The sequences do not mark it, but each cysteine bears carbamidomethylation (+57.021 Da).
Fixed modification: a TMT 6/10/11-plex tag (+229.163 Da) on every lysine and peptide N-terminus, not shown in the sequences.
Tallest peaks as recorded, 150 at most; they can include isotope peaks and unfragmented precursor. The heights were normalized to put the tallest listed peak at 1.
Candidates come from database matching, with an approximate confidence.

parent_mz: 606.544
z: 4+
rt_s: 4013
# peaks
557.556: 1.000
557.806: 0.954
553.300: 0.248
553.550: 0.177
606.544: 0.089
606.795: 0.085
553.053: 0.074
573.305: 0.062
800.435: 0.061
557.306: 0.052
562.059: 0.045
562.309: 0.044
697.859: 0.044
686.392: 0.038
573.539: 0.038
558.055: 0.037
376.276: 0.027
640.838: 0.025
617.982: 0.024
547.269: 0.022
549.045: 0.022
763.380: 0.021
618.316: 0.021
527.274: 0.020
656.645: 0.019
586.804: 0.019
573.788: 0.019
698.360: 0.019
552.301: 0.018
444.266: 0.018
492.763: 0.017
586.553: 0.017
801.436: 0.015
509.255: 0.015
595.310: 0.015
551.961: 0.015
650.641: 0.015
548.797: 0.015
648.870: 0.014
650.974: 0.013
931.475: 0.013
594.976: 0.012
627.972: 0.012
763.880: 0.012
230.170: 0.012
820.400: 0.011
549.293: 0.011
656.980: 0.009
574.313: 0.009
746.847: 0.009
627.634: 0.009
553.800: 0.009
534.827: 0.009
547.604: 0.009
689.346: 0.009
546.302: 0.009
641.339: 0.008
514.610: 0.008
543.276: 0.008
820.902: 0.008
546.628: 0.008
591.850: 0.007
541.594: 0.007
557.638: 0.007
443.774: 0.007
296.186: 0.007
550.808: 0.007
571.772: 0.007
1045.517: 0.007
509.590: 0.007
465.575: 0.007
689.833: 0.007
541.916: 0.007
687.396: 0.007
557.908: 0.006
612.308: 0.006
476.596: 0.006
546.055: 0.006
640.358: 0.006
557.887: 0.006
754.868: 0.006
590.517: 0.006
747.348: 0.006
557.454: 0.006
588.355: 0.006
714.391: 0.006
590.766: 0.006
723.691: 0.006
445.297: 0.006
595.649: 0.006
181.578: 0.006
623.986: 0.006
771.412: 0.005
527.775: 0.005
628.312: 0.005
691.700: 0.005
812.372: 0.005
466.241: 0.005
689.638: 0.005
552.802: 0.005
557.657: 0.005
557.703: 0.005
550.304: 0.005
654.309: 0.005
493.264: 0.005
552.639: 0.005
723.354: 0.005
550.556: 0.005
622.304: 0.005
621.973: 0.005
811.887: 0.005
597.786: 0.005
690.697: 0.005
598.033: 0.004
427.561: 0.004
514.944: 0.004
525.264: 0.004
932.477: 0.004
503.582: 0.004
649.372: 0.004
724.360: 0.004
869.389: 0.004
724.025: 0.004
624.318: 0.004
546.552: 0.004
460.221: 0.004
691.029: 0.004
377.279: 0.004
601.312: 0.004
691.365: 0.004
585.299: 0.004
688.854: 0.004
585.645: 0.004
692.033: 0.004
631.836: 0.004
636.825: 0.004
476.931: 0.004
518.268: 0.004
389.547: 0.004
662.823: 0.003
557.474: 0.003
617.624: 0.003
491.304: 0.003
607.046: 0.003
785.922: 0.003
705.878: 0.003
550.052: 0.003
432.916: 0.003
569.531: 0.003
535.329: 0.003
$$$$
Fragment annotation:
230.170: intact tag
376.276: y1
377.279: y1 M+1
443.774: y5-H3PO4(2+)
444.266: b2
445.297: y2-H3PO4
460.221: y8(3+)
492.763: y5(2+)
493.264: y5(2+) M+1
525.264: y2-H2O
527.274: y6-H3PO4(2+)
527.775: y6-H3PO4(2+) M+1
541.916: y10(3+)
543.276: y2
573.305: b3
574.313: b3 M+1
606.544: precursor(4+)
606.795: precursor(4+) M+1
607.046: precursor(4+) M+2
617.624: y12(3+)
627.634: b13(3+)
627.972: b13(3+) M+1
628.312: b13(3+) M+2
640.838: y8-H3PO4(2+)
641.339: y8-H3PO4(2+) M+1
654.309: y3-H2O
686.392: b4
687.396: b4 M+1
697.859: y9-H3PO4(2+)
698.360: y9-H3PO4(2+) M+1
746.847: y9(2+)
747.348: y9(2+) M+1
763.380: y10-H3PO4(2+)
763.880: y10-H3PO4(2+) M+1
800.435: b5
801.436: b5 M+1
812.372: y10(2+)
820.400: y11-H3PO4(2+)
820.902: y11-H3PO4(2+) M+1
869.389: y11(2+)
931.475: b6
932.477: b6 M+1
1045.517: b7
Peptide: VDEINMNNLS(ph)RRES(ph)K
Chance of being right: 0.90
Monoisotopic mass: 2422.1483 Da
Share of listed intensity explained: 18%
Cleavages seen: 9 of 14
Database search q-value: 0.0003
Precursor neutral mass: 2422.147 Da
Residues the ladder does not order: V1-D2, N8-S10, R11-E13

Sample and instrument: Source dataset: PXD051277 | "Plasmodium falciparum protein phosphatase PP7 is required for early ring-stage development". Sampled organism(s): Plasmodium falciparum 3D7. The protease here was trypsin. MS/MS on Orbitrap Eclipse, fragmentation by CID.